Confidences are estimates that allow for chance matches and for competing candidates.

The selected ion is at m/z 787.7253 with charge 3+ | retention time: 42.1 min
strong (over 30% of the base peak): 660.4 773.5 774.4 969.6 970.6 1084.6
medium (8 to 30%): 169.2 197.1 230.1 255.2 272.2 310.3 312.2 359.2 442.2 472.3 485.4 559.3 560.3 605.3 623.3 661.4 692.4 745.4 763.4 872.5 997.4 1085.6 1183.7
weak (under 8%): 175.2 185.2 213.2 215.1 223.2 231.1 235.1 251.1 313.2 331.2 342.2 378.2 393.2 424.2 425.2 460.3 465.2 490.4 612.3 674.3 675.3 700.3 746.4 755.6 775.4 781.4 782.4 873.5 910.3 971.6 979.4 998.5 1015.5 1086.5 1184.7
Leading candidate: ETTQYSAFSYVDPVITSISPR
Estimated probability: 99%
Modifications: none
Formula: C106H161N25O36
Theoretical neutral mass: 2360.1536 Da
Precursor mass error: +0.2 ppm
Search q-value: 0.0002
Protein: Hepatocyte growth factor receptor (Met, P16056)
Protein positions: 644-664
Measured neutral mass: 2360.154 Da
Residues whose order the peaks leave open: E1-Q4, S6-A7, F8-S9
Ion assignments: 175.2 is y1; 272.2 is y2; 359.2 is y3; 472.3 is y4; 559.3 is y5; 660.4 is y6; 773.5 is y7; 872.5 is y8; 969.6 is y9; 485.4 is y9 2+; 1084.6 is y10; 1183.7 is y11; 460.3 is b4; 623.3 is b5; 312.2 is b5 2+; 781.4 is b7; 1015.5 is b9; 745.4 is b13 2+; 255.2 is y2-NH3; 342.2 is y3-NH3; 213.2 is b2-H2O; 442.2 is b4-H2O; 605.3 is b5-H2O; 692.4 is b6-H2O; 763.4 is b7-H2O; 910.3 is b8-H2O; 997.4 is b9-H2O; 661.4 is y6 13C; 774.4 is y7 13C; 873.5 is y8 13C; 970.6 is y9 13C; 1085.6 is y10 13C; 1184.7 is y11 13C

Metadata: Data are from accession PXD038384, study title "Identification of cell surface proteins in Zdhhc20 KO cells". The sample was sourced from Mus musculus. Peptides were produced with trypsin as the protease. Mass spectrometer Orbitrap Fusion Lumos, fragmentation HCD. Expect fragment mass errors of up to 0.5 m/z.